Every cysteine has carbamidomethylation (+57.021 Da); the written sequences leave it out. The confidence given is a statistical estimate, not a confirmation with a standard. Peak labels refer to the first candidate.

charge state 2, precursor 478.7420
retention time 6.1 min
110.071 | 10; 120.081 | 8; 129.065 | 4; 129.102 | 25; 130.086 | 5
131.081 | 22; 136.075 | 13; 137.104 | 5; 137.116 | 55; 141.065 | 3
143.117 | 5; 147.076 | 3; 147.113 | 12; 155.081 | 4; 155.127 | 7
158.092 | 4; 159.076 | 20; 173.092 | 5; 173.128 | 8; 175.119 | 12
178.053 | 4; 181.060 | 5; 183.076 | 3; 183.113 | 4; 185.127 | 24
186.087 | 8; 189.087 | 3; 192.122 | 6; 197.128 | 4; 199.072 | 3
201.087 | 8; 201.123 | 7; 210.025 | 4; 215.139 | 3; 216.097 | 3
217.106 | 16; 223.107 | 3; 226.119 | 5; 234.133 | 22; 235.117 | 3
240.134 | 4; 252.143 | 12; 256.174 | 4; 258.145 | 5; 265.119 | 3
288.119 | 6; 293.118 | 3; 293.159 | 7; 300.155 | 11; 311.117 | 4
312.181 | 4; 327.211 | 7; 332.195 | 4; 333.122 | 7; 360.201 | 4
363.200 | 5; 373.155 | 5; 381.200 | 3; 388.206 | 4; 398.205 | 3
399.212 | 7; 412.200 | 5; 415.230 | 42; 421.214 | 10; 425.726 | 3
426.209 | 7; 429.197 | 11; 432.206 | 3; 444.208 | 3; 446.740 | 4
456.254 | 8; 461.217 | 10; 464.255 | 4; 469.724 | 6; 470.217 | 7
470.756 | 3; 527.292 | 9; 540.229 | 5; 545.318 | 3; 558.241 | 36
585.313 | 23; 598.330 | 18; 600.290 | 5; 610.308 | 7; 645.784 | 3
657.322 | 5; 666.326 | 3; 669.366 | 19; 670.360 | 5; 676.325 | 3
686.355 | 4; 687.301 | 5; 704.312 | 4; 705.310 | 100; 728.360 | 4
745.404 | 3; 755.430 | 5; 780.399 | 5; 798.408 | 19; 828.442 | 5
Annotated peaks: 155.127 -> y_1 +K(+8.01), 256.174 -> y_2 +T, 327.211 -> y_3 +A, 456.254 -> y_4 +E, 527.292 -> y_5 +A, 598.330 -> y_6 +A, 669.366 -> y_7 +A, 798.408 -> y_8 +E, 159.076 -> b_2 +SA, 288.119 -> b_3 +E, 137.116 -> y_1-H2O, 780.399 -> y_8-H2O, 141.065 -> b_2-H2O, 131.081 -> a_2
Rank 1: SAEAAAEATK(+8.01)
Estimated probability: 0.99
Modifications: a heavy SILAC label on K10 | Calculated mass: 955.4702 Da | Mass error: -0.8 ppm | Explained intensity: 23% | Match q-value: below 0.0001 | Protein match: Triokinase/FMN cyclase (TKFC, Q3LXA3) | Location: 526-535 | Neutral mass: 955.469 Da

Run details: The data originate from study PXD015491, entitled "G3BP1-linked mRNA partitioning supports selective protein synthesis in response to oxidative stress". Species sampled: Homo sapiens. The study asks how the stress granule nucleator G3BP1 partitions mRNAs and proteins under arsenite-induced oxidative stress in prostate cancer PC-3 cells. For proteomics, APEX proximity labelling compared heavy SILAC cells expressing APEX-G3BP1 with light SILAC cells expressing empty APEX vector, with or without arsenite. Biotinylated proteins were pulled down with streptavidin and the light and heavy samples were mixed per run. Sample details: strain: PC-3; material: cells; extract: streptavidin pull-down of APEX-biotinylated proteins; silac mix: light empty-vector APEX control and heavy APEX-G3BP1. Digestion protease: trypsin. How were the spectra acquired? On Orbitrap Fusion Lumos, using HCD.